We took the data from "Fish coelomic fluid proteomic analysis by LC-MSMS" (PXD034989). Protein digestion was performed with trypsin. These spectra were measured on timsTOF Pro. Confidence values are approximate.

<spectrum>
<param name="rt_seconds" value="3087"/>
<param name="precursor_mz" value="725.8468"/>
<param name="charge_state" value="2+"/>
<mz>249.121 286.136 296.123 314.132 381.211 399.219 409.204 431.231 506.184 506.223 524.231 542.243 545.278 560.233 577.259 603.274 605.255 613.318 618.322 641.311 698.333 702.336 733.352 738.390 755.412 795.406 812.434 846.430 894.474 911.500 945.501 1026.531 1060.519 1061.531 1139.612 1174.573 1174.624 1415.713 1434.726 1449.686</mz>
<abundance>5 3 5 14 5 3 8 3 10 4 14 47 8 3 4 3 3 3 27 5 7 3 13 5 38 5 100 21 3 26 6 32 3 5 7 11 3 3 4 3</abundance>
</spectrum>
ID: FENDVLDPNYPK (confidence 99%)
Modifications: none | Calculated mass: 1449.6776 Da | Precursor mass error: +1.0 ppm | Share of listed intensity explained: 22% | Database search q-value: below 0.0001 | Protein: Proteoglycan 4b (prg4b, A0A8D0D7H1) | Residues the ladder does not order: F1-E2, P8-K12
What each peak is:
y5	618.322
y7	846.430
y6	733.352
y10	1174.573
b4	506.184
y8	945.501
a2	249.121
a5	577.259
y9	1060.519
b5	605.255